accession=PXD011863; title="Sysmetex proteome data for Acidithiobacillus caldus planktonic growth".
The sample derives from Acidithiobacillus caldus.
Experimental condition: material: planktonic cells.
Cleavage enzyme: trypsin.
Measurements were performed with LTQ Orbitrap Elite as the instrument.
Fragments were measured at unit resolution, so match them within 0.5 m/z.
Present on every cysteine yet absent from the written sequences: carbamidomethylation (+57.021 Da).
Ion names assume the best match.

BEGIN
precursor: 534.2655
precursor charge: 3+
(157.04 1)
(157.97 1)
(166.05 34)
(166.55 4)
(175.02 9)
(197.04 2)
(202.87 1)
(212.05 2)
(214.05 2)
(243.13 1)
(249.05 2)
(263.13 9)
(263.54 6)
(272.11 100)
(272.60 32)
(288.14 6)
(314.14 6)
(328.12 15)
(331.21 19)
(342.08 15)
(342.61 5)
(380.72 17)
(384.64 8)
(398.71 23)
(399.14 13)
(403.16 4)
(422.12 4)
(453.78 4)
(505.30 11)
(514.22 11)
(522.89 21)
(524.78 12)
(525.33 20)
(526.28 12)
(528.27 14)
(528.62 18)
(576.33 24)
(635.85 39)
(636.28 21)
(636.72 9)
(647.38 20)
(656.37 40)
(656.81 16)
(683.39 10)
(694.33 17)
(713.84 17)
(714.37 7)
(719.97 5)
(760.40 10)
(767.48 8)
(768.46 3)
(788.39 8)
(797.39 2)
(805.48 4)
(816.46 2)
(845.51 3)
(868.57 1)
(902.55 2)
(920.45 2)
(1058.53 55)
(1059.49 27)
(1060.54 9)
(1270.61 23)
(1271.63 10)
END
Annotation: y2++ at 166.05, y1 at 175.02, b2 at 214.05, y4++ at 272.11, y2-NH3 at 314.14, b4 at 328.12, y2 at 331.21, b7++ at 342.08, b8++ at 398.71, y6++ at 403.16, y4-H2O at 525.33, b12++ at 635.85, y11-H2O++ at 656.81, b7 at 683.39, y12++ at 694.33, b13++ at 713.84, y6-NH3 at 788.39, y6 at 805.48, b10 at 1058.53, b10 13C at 1059.49, b12 at 1270.61, b12 13C at 1271.63
Proposed sequence: GRGGSMHLFDPDRR - 99%
Modified residues: none | Formula: C66H105N25O20S | Calculated mass: 1599.7688 Da | Error: +3.6 ppm | Bond coverage: 7 of 13 | Protein: Pyruvate dehydrogenase E1 component subunit alpha (pdhA, A0A1E7YTB1) | Observed mass: 1599.775 Da